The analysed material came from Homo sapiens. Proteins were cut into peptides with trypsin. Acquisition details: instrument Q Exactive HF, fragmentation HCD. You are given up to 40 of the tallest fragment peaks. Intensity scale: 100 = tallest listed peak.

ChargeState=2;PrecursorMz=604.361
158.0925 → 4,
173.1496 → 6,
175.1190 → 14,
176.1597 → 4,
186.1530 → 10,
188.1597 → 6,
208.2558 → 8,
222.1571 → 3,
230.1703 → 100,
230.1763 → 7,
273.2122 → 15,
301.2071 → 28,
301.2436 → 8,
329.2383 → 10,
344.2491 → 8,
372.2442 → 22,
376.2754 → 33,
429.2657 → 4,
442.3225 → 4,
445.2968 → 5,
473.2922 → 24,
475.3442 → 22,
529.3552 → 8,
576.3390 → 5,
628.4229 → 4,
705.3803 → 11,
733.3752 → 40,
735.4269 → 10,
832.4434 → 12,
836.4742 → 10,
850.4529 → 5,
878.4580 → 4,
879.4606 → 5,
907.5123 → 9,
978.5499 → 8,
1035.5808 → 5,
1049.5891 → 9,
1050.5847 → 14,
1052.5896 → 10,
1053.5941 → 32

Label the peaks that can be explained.
376.2754: y1 +K(tmt)
475.3442: y2 +V
735.4269: y4 +ME
836.4742: y5 +T
907.5123: y6 +A
301.2071: b1 +(tmt)-A
372.2442: b2 +A
473.2922: b3 +T
733.3752: b5 +ME
832.4434: b6 +V
273.2122: a1
344.2491: a2
445.2968: a3
705.3803: a5
230.1703: cleaved tag

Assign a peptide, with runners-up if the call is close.
(tmt)-AATMEVK(tmt) (confidence 0.98)